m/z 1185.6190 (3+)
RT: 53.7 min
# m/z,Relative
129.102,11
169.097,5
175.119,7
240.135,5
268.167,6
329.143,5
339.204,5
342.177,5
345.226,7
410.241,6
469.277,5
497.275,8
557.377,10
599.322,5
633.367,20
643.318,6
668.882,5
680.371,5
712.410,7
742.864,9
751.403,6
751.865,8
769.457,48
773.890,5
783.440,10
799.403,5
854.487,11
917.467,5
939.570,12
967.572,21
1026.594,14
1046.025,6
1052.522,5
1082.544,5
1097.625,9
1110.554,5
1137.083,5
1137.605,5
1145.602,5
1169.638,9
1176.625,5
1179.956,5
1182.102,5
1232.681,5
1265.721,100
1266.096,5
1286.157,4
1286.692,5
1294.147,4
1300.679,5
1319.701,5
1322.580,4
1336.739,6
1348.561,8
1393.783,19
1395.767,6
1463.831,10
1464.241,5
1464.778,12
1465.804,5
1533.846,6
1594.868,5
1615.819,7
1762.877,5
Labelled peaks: y1 +R at 175.119 | y3 +AV at 345.226 | y5 +LV at 557.377 | y7 +PD at 769.457 | y9 +GI at 939.570 | y10 +S at 1026.594 | y11 +A at 1097.625 | y13 +PA at 1265.721 | y13²⁺ at 633.367 | y14 +A at 1336.739 | y14²⁺ at 668.882 | y15 +G at 1393.783 | b7 at 599.322 | b8 +L at 712.410 | b9 +A at 783.440 | b10 +A at 854.487 | b11 +I at 967.572 | b13 +SD at 1169.638 | b14 +M at 1300.679 | b16²⁺ +DS at 751.865 | b17 +L at 1615.819 | b18 +F at 1762.877 | b19²⁺ +A at 917.467 | b21²⁺ +QE at 1046.025 | b16-H2O²⁺ at 742.864 | b17-H2O²⁺ at 799.403 | parent-NH3³⁺ at 1179.956 | int AP at 169.097 | int APA at 240.135 | int GIP at 268.167 | int PAASGI at 497.275
Best hit: RTAAAGALAAISDMDSLFAQEAGAPAASGIPDLVAVR, 99%
Mods: none
Molecular formula: C153H252N44O51S
Share of listed intensity explained: 68%
Backbone bonds with an ion: 22 of 36
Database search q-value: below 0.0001
Measured neutral mass: 3553.835 Da
Order not fixed by the main ion series: R1-A7, S12-D13, D15-S16, Q20-E21, P25-A26, G29-I30, P31-D32, L33-V34, A35-V36

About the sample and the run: Origin (species): Akkermansia muciniphila ATCC BAA-835. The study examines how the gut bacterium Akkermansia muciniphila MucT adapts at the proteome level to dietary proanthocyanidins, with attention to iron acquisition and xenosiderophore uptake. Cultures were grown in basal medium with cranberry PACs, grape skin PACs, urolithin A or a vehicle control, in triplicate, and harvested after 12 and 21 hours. Conditions of this sample: strain: MucT (ATCC BAA-835); material: cells; medium: basal medium; treatment: vehicle control; time: 21 h. The digesting enzyme was trypsin. Precursors were fragmented using HCD; instrument: Orbitrap Exploris 480.